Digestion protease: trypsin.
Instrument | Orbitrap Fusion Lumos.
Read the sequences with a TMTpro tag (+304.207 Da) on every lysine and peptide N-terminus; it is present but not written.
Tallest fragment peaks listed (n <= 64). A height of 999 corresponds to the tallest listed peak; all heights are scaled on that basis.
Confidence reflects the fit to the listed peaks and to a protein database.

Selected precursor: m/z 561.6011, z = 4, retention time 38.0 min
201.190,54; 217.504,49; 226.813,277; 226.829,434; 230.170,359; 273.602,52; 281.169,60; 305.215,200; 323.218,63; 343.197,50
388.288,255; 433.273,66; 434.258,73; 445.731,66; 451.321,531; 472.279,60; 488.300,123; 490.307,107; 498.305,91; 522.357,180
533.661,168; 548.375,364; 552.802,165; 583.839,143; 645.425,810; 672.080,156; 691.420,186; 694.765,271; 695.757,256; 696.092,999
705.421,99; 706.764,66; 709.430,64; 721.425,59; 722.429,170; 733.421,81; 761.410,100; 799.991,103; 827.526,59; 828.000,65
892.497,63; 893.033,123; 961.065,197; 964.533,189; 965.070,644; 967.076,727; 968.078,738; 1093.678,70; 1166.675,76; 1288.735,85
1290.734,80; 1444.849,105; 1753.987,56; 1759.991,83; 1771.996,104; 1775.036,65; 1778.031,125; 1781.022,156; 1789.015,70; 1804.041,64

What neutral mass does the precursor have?
The expression (m/z − 1.00728) × 4 evaluates to 2242.375 Da.

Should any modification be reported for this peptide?
Modifications to report: none.

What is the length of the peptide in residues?
Length: 9 residues.

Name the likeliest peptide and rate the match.
1. EKEGNKPPK - 99%

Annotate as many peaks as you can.
intact tag (305.215) | y3++ (323.218) | b1 (434.258) | y1 (451.321) | b3++ (498.305) | b6+++ (533.661) | y2 (548.375) | b5++ (583.839) | y3 (645.425) | internal KEGN (733.421) | b6++ (799.991) | b5 (1166.675)